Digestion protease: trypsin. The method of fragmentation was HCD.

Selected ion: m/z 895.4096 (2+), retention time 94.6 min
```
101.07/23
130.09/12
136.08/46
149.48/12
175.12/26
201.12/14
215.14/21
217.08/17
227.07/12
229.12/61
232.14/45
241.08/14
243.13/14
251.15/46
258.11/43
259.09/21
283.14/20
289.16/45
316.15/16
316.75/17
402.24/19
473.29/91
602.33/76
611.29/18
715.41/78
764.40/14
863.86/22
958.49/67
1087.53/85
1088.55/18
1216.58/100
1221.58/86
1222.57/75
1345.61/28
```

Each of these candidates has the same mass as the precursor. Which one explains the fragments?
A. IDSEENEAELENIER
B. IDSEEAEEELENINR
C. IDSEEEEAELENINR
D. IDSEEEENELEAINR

D (IDSEEEENELEAINR).

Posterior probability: 99%
What each peak is:
y1 +R 175.12
y2 +N 289.16
y3 +I 402.24
y4 +A 473.29
y5 +E 602.33
y6 +L 715.41
y8 +NE 958.49
y9 +E 1087.53
y10 +E 1216.58
y11 +E 1345.61
b2 +ID 229.12
b3 +S 316.15
a2 201.12
int. EL-CO 215.14
int. SE 217.08
int. EE-H2O 241.08
int. EL 243.13
int. EE 259.09